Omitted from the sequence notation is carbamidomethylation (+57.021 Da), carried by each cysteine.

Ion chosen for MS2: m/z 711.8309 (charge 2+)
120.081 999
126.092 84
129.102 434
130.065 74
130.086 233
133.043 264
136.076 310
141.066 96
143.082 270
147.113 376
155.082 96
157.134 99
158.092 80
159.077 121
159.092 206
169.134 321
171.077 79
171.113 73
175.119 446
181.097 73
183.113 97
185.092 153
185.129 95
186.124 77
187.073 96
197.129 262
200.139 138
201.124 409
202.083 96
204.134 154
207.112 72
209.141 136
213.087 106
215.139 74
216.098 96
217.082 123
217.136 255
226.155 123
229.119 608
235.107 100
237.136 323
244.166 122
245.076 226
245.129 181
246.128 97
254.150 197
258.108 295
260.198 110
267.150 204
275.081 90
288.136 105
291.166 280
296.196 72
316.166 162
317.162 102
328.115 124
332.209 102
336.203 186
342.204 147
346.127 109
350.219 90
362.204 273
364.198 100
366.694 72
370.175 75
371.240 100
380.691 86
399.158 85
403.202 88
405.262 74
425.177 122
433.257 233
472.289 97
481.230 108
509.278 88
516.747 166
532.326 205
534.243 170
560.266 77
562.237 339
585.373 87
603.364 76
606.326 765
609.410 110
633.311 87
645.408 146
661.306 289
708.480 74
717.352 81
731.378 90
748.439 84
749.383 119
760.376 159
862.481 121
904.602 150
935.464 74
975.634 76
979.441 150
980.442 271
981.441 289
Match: AADETWE(me)PFASGK (prob. 0.90)
Molecular formula: C64H91N15O22 | Theoretical neutral mass: 1421.6463 Da | Backbone bonds with an ion: 10 of 12 | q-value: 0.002 | From protein: Transthyretin (TTR, O46375) | Organism: Bos taurus | Residues whose order the peaks leave open: E4-T5
What each peak is:
y1	147.113
y2	204.134
y3	291.166
y4	362.204
y5	509.278
y6	606.326
y7	749.383
y8	935.464
b2	143.082
b3	258.108
y1-H2O	129.102
y1-NH3	130.086
y2-H2O	186.124
y7-H2O	731.378
internal ASG	216.098
internal PFA	316.166
internal DET-H2O	328.115
internal DET	346.127
F immonium	120.081
W immonium	159.092

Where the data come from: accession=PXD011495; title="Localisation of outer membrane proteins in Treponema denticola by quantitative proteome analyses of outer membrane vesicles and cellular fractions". The sample under study is from Treponema denticola ATCC 35405. Recorded for this sample: strain: ATCC 35405. The proteins were cleaved with trypsin. Recorded with HCD fragmentation (instrument: Q Exactive).